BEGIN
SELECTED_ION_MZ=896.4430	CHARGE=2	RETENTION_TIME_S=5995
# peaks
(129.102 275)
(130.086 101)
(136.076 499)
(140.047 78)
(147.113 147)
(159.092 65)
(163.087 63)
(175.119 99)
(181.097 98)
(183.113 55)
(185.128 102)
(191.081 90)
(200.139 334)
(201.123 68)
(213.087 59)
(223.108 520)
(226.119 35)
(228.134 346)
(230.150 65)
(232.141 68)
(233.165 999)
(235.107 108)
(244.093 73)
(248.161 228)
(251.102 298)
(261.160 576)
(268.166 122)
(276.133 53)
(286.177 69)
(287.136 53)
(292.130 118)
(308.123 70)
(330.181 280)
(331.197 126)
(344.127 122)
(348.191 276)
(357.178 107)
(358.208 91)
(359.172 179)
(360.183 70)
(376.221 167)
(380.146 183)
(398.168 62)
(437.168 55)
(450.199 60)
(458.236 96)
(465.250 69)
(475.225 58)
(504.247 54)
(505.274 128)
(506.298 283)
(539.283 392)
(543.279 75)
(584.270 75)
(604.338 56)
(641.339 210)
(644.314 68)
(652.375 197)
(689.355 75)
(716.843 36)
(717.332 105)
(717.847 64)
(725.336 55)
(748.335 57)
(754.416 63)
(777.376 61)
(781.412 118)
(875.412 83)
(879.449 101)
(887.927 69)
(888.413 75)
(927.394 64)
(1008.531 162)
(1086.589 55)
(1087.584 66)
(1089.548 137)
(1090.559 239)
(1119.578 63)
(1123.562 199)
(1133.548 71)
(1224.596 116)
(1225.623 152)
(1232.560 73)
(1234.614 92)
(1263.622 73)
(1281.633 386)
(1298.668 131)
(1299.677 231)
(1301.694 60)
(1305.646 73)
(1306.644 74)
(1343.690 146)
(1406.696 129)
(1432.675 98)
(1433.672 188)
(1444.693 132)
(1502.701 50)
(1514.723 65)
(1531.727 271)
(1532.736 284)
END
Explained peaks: [(147.113, "y_1+ +K"), (248.161, "y_2+ +T"), (376.221, "y_3+ +Q"), (539.283, "y_4+ +Y"), (781.412, "y_6+ +EL"), (1008.531, "y_8+ +IN"), (1123.562, "y_9+ +D"), (1224.596, "y_10+ +T"), (1281.633, "y_11+ +G"), (1444.693, "y_12+ +Y"), (1531.727, "y_13+ +S"), (261.160, "b_2+ +IF"), (348.191, "b_3+ +S"), (129.102, "y_1-H2O+"), (130.086, "y_1-NH3+"), (230.150, "y_2-H2O+"), (358.208, "y_3-H2O+"), (1263.622, "y_11-H2O+"), (330.181, "b_3-H2O+"), (233.165, "a_2+"), (887.927, "p-NH3++"), (308.123, "SYG internal"), (357.178, "INE internal"), (398.168, "FSY internal"), (437.168, "YGTD internal"), (136.076, "immonium Y"), (1532.736, "y_13+ iso1")]
Possible peptides:
#1 IFSYGTDINELYQTK | confident
Modifications: none
Calculated mass: 1790.8727 Da
Bond coverage: 11 of 14
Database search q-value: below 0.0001
Source protein: Uncharacterized protein (NEMVEDRAFT_v1g114899, A7SE54)
Position in protein: 62-76
Organism: Nematostella vectensis

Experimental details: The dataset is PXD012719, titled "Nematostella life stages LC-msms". The sample derives from Nematostella vectensis. Proteins were digested with trypsin. Instrument used: Q Exactive. Fragmentation used: HCD.